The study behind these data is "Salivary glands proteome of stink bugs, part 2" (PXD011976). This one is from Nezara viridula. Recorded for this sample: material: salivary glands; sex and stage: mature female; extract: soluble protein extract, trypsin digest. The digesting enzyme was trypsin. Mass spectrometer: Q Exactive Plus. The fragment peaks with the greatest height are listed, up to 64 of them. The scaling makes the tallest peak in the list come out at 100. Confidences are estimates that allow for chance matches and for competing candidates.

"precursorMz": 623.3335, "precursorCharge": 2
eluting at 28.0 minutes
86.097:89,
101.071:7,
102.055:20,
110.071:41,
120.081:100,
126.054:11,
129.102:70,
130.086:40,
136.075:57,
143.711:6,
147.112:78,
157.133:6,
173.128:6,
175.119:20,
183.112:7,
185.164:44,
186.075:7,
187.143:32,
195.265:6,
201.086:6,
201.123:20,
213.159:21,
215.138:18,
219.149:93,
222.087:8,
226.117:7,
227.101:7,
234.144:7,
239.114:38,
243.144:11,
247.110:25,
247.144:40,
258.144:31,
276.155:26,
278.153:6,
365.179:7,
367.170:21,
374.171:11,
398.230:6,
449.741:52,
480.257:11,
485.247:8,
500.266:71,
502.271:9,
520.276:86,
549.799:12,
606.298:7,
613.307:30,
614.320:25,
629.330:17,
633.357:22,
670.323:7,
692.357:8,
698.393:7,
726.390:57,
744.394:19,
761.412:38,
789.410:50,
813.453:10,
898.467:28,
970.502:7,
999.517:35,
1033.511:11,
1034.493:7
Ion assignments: 147.112 (y1 +K), 276.155 (y2 +E), 520.276 (y4 +PF), 633.357 (y5 +L), 761.412 (y6 +Q), 898.467 (y7 +H), 449.741 (y7^2+), 999.517 (y8 +T), 500.266 (y8^2+), 549.799 (y9^2+ +V), 247.144 (b2 +FV), 485.247 (b4 +TH), 613.307 (b5 +Q), 726.390 (b6 +L), 970.502 (b8 +PF), 129.102 (y1-H2O), 130.086 (y1-NH3), 258.144 (y2-H2O), 502.271 (y4-H2O), 744.394 (y6-NH3), 219.149 (a2), 698.393 (a6), 614.320 (precursor-H2O^2+), 173.128 (internal-VT-CO), 183.112 (internal-VT-H2O), 201.123 (internal-VT), 239.114 (internal-TH), 367.170 (internal-THQ), 374.171 (internal-PFE), 480.257 (internal-THQL), 86.097 (imm. L/I), 101.071 (imm. Q), 102.055 (imm. E), 110.071 (imm. H), 120.081 (imm. F)
Candidate: FVTHQLPFEK
Confidence: 99%
Modifications: none | Calculated monoisotopic mass: 1244.6554 Da | Mass error: -2.3 ppm | Share of listed intensity explained: 74% | Cleavages seen: 8 of 9 | Organism: Nezara viridula | Observed mass: 1244.652 Da